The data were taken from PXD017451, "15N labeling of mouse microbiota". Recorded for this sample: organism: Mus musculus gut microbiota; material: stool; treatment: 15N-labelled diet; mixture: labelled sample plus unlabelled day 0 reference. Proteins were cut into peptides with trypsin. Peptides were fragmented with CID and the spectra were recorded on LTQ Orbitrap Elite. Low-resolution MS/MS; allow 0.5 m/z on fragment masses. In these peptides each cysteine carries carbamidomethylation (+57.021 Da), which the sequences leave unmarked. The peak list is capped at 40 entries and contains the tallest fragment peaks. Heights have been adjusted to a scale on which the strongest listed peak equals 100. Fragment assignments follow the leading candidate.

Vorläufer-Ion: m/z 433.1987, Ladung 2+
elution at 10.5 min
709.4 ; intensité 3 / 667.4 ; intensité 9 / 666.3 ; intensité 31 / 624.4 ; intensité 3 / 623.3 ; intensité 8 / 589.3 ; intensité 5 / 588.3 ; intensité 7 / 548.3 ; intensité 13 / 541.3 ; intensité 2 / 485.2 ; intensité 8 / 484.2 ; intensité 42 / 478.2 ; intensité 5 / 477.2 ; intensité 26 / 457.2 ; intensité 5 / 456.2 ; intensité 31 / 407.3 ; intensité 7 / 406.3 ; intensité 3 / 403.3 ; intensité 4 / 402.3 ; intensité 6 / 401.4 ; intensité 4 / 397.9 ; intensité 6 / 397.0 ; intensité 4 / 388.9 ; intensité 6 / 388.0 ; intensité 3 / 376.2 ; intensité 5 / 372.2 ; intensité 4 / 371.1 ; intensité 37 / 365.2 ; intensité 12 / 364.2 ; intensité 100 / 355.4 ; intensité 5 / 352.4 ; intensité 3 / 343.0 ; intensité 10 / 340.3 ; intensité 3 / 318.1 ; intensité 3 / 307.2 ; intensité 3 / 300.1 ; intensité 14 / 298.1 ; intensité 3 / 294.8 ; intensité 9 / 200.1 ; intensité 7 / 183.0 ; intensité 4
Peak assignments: {"307.2": "y2", "364.2": "y3", "477.2": "y4", "548.3": "y5", "318.1": "b3", "300.1": "b3-H2O", "371.1": "b4-H2O", "484.2": "b5-H2O", "541.3": "b6-H2O", "365.2": "y3 M+1", "372.2": "b4-H2O M+1", "478.2": "y4 M+1", "485.2": "b5-H2O M+1"}
Proposed sequence: EGMAIGCK, firm
Bonds covered: 4 of 7 | Precursor neutral mass: 864.383 Da